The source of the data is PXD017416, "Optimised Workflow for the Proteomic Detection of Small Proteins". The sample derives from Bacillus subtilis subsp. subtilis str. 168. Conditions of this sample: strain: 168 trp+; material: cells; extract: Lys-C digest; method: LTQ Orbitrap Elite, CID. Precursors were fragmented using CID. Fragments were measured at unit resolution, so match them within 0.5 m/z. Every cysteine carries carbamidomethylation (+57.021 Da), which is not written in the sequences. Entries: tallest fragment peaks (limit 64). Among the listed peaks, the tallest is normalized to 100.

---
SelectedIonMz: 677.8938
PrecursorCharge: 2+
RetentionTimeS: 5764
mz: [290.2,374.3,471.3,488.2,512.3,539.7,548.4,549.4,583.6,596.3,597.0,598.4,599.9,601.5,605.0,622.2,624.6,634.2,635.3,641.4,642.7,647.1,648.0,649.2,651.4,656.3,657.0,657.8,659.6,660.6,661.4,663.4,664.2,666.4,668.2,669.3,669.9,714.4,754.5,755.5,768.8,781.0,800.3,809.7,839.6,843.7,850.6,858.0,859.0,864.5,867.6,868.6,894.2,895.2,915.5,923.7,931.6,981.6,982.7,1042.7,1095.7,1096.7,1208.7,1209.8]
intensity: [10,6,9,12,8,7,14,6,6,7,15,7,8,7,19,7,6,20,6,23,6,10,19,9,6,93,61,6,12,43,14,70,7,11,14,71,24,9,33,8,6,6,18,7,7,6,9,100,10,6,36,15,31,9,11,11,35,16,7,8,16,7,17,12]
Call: (+43.01)-IRAQELINNLK
Confidence: likely, 75%
Precursor neutral mass: 1353.773 Da
Assignments: precursor-H2O++ at 669.3, b7+ at 867.6, b6+ at 754.5, b5+ at 641.4, b10++ at 605.0, b10+ at 1208.7, b8+ at 981.6, b9+ at 1095.7, b7+ isotope at 868.6, b9++ at 548.4, b10+ isotope at 1209.8, y4+ at 488.2, y4-NH3+ at 471.3, y6+ at 714.4, y9+ at 1042.7, b4+ at 512.3, b6+ isotope at 755.5, y10++ at 599.9, b8+ isotope at 982.7, a7+ at 839.6, y5+ at 601.5, b9+ isotope at 1096.7, y3+ at 374.3